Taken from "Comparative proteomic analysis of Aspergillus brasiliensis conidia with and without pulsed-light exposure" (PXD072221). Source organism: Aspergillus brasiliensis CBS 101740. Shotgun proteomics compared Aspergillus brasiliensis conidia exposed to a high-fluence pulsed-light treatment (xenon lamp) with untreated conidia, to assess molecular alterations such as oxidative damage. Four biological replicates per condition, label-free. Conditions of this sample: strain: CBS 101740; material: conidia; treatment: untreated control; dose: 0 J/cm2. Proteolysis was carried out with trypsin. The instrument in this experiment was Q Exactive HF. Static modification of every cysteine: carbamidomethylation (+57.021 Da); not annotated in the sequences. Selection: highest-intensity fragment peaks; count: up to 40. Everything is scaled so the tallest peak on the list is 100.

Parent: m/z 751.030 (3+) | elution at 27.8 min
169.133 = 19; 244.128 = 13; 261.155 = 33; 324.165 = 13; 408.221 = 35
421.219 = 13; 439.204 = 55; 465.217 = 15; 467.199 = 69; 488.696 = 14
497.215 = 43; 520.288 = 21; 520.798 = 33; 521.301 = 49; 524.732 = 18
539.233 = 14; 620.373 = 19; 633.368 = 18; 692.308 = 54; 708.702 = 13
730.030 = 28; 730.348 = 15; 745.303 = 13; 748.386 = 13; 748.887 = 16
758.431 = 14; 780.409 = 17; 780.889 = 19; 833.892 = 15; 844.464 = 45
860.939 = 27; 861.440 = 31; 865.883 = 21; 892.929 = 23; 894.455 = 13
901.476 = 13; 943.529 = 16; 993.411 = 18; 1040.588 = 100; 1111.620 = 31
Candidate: ANSGHPGAPM[Oxidation]GM[Oxidation]APVSHVLFNK - 0.99
Mods: oxidation on M10 and oxidation on M12
Species: Aspergillus brasiliensis
Observed mass: 2250.068 Da
Order taken from the database: A1-H5, P6-A8, P9-G11, S16-H17, N21-K22
Peak identities:
244.128 → y2-NH3
261.155 → y2
324.165 → int. VSH
408.221 → y3
421.219 → int. PVSH
439.204 → a5
467.199 → b5
488.696 → b11-NH3++
497.215 → b11++
520.288 → int. PVSHV
520.798 → y9++
521.301 → y4
620.373 → y5
633.368 → int. PVSHVL
692.308 → b8
844.464 → y7
860.939 → y17-CH4SO++
861.440 → y17-CH4SO++ 13C
865.883 → b18++
892.929 → y17++
943.529 → y8
993.411 → b11
1040.588 → y9
1111.620 → y10